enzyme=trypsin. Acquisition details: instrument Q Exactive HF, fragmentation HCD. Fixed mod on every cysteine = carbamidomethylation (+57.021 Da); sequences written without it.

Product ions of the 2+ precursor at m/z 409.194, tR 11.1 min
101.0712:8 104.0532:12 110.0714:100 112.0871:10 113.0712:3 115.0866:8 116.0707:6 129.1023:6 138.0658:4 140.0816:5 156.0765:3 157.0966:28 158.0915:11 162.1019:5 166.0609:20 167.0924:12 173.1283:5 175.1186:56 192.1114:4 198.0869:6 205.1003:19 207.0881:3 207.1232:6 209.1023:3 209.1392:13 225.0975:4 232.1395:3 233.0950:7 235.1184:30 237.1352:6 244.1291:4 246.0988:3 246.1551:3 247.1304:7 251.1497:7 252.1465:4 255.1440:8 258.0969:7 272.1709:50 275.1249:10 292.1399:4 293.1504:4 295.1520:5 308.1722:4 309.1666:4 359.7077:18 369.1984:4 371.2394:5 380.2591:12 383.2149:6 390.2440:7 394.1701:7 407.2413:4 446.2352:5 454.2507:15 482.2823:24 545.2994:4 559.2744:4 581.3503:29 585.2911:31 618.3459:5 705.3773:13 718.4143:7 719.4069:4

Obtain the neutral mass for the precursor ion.
816.373 Da, where the mass equals 2 times (m/z − 1.00728).

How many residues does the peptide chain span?
Peptide length = 7 residues.

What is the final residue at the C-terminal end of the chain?
R, arginine.

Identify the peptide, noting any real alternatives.
TMMAHAR - 98%

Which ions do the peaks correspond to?
110.0714,imm(H)
175.1186,y1
585.2911,y5
205.1003,a2
454.2507,y4
104.0532,imm(M)
158.0915,y1-NH3
112.0871,imm(R-NH3)
233.0950,b2
383.2149,y3
293.1504,y5^2+
246.1551,y2

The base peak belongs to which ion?
Peak m/z 110.0714 -> imm(H): the immonium ion of histidine.

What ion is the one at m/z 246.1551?
Ion y2 is the peak at m/z 246.1551: the last 2 residues (AR), charge 1+.

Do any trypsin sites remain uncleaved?
Missed sites: 0.